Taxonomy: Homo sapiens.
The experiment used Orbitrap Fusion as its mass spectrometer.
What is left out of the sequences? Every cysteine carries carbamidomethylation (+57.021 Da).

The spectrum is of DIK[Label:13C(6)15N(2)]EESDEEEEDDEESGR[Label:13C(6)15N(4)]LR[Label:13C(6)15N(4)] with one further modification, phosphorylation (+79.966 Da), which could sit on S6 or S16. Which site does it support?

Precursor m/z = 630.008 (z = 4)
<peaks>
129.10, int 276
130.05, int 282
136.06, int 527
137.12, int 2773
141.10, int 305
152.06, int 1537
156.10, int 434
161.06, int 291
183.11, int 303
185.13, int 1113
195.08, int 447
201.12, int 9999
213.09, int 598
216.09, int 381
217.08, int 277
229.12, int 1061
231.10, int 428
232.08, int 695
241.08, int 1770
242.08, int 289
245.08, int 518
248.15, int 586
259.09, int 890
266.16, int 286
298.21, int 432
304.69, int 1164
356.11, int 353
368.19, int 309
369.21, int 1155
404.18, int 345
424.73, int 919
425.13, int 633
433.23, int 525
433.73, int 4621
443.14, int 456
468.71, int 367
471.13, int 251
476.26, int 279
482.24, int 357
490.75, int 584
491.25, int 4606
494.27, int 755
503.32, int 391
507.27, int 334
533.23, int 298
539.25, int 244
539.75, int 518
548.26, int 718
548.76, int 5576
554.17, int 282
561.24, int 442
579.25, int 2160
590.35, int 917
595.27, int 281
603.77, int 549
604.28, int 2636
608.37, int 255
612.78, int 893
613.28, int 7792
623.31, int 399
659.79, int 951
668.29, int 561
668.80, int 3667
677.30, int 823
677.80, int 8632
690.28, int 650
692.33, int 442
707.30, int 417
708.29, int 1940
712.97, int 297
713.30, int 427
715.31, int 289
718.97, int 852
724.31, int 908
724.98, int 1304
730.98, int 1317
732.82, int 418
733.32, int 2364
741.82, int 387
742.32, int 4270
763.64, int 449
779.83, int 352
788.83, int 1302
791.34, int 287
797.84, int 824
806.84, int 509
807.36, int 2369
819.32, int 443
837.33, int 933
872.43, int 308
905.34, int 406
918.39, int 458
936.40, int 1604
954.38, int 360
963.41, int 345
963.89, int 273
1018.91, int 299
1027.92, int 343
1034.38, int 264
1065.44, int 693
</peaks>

The modification must be on S6, not on S16, to fit y9(2+) at 548.76, y10(2+) at 613.28 and y11(2+) at 677.80. The site of modification is S6; the peptide is DIK[Label:13C(6)15N(2)]EES[Phospho]DEEEEDDEESGR[Label:13C(6)15N(4)]LR[Label:13C(6)15N(4)].

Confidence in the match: 0.99
Fragment ions: a2 (201.12) | y11(2+) (677.80) | y10(2+) (613.28) | y9(2+) (548.76) | y7(2+) (433.73) | y8(2+) (491.25) | y12(2+) (742.32) | y11-18(2+) (668.80) | y10-18(2+) (604.28) | b7-98 (807.36) | y12-18(2+) (733.32) | EE-18 internal (241.08) | b8-98 (936.40) | y5(2+) (304.69) | y6(2+) (369.21) | y1 (185.13) | b2 (229.12) | y7-18(2+) (424.73) | EE internal (259.09) | y13-18(2+) (797.84) | b4 (494.27) | b9-98 (1065.44) | K[Label:13C(6)15N(2)]E-18 internal (248.15) | y9-18(2+) (539.75) | DE internal (245.08) | y13(2+) (806.84) | y18(3+) (763.64) | b6-98 (692.33) | y2 (298.21) | EE-28 internal (231.10) | b7 (905.34) | b5 (623.31) | b8-98(2+) (468.71) | y8-18(2+) (482.24) | b7-98(2+) (404.18) | y17-98(2+) (1027.92) | b9-98(2+) (533.23) | EE-18 internal+i (242.08) | K[Label:13C(6)15N(2)]E internal (266.16) | b4-18 (476.26) | ES internal (217.08) | b8 (1034.38) | y5 (608.37)